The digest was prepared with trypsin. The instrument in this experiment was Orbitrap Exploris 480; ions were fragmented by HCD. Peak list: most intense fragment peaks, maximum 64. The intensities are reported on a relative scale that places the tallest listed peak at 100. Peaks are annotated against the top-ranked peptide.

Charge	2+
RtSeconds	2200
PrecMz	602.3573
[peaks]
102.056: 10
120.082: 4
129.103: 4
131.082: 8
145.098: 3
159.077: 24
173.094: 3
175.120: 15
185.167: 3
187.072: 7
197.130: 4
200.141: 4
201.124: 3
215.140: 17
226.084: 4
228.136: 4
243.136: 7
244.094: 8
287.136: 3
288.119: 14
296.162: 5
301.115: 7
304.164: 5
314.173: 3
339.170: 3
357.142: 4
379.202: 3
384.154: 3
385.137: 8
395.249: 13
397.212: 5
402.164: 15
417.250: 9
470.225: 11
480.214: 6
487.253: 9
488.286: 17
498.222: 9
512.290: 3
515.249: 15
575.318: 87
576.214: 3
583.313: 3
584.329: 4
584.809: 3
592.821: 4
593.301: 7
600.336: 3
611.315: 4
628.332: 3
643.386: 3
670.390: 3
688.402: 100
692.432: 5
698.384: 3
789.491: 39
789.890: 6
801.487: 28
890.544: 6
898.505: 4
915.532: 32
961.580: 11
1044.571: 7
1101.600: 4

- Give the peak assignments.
  y7+ 789.491 | a2+ 215.140 | y7++ 395.249 | y9+ 961.580 | a1+ 102.056 | b2+ 243.136 | y8+ 890.544 | b3-H2O+ 296.162 | b4-H2O+ 397.212 | y6+ 692.432 | y1-H2O+ 129.103 | F immonium 120.082 | b3+ 314.173 | b6+ 583.313

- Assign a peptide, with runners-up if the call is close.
  - ELATPALTFLK (confidence 99%)

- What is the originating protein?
  Pyridine nucleotide-disulfide oxidoreductase (C3Y92_19830, A0A4P6HQF6, Solidesulfovibrio carbinolicus), residues 506 to 516.

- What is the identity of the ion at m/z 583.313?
  Assignment for m/z 583.313: b6+, i.e. the first 6 residues (ELATPA), charge 1+.

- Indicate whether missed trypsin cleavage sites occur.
  None present.

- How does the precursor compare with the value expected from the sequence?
  The computed m/z is 602.3528; the error is therefore +7.4 ppm.